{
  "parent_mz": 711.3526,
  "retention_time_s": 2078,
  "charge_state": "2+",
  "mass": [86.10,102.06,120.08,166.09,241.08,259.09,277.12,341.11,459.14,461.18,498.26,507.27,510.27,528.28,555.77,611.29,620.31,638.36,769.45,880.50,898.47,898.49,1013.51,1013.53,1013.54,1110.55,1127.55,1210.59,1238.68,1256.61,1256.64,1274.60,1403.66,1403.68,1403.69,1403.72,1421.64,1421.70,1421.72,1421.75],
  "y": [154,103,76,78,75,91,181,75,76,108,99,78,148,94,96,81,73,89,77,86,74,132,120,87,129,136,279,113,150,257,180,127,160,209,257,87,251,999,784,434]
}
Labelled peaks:
ion	m/z
imm. L/I	86.10
a1	102.06
imm. F	120.08
y1	166.09
b2-H2O	241.08
b2	259.09
y2-H2O	277.12
b8-H2O 2+	498.26
b8 2+	507.27
b4-H2O	510.27
b4	528.28
b9-NH3 2+	555.77
b10-NH3 2+	620.31
b5-H2O	638.36
b6	769.45
b7-H2O	880.50
b7	898.49
b8	1013.53
b9-NH3	1110.55
b9	1127.55
b10	1256.61
Peptide matches:
- EEIRKIEDNEF (99%)
Error: +5.1 ppm; Cleavages seen: 7 of 10; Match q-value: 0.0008; Source protein: Nardilysin (NRDC, O43847); Protein's organism: Homo sapiens; Measured neutral mass: 1420.691 Da; Residues whose order the peaks leave open: I3-R4, K5-I6

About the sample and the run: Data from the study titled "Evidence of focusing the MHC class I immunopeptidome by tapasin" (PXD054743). The sample was obtained from Homo sapiens. The sample: strain: LCL 721.220; material: B-lymphoblast cell line; genotype: HLA-B*44:05 with tapasin; extract: MHC class I immunoaffinity purified peptides, acid eluted; fraction: 4. Prep note: protease digestion skipped. Data acquired on TripleTOF 5600.